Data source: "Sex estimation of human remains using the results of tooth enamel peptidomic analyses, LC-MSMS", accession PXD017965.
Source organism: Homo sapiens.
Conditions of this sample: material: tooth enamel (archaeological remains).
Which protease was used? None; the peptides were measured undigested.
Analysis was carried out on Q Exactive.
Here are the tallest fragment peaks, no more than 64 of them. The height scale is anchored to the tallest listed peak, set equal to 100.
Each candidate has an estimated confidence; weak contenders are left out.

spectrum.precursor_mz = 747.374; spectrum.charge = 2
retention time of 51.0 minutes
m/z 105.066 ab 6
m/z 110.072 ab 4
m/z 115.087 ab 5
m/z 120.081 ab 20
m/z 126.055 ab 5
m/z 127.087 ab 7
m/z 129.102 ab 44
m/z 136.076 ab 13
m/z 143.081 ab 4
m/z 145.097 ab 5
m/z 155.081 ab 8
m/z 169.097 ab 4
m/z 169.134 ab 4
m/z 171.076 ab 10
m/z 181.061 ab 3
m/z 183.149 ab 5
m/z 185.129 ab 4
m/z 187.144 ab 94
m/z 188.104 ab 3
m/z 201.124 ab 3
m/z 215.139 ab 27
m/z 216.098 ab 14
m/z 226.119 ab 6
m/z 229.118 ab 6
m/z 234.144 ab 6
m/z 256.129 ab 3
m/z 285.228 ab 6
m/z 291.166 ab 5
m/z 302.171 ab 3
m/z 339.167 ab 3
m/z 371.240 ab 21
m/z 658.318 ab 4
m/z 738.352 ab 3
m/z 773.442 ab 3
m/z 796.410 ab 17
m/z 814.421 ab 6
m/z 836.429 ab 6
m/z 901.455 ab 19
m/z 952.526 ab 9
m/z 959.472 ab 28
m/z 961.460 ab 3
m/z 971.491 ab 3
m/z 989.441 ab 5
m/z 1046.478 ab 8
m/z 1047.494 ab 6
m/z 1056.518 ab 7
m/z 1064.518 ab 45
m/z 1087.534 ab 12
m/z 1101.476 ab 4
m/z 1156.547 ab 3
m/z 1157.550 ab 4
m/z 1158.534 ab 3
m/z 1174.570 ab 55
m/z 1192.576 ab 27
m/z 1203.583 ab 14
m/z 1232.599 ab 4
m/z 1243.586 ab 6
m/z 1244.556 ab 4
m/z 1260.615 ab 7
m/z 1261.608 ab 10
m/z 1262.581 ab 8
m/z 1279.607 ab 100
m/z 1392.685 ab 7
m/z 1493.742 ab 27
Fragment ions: 234.144 [y2 +KS] | 291.166 [y3 +G] | 658.318 [y6 +YGF] | 814.421 [y7 +R] | 901.455 [y8 +S] | 1064.518 [y9 +Y] | 1192.576 [y10 +Q] | 1279.607 [y11 +S] | 1392.685 [y12 +L] | 215.139 [b2 +TL] | 302.171 [b3 +S] | 836.429 [b7] | 1056.518 [b9 +YG] | 1203.583 [b10 +F] | 1260.615 [b11 +G] | 796.410 [y7-H2O] | 1047.494 [y9-NH3] | 1174.570 [y10-H2O] | 1261.608 [y11-H2O] | 1262.581 [y11-NH3] | 1243.586 [b11-NH3] | 187.144 [a2] | 1232.599 [a11] | 1493.742 [p] | 188.104 [internal SQ-CO] | 201.124 [internal LS] | 216.098 [internal SQ] | 120.081 [immonium F] | 136.076 [immonium Y]
Rank 1: TLSQYSRYGFGKS - high
Chemical formula: C67H100N18O21
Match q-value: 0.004
From protein: Ameloblastin (AMBN, Q9NP70)
Neutral mass: 1492.733 Da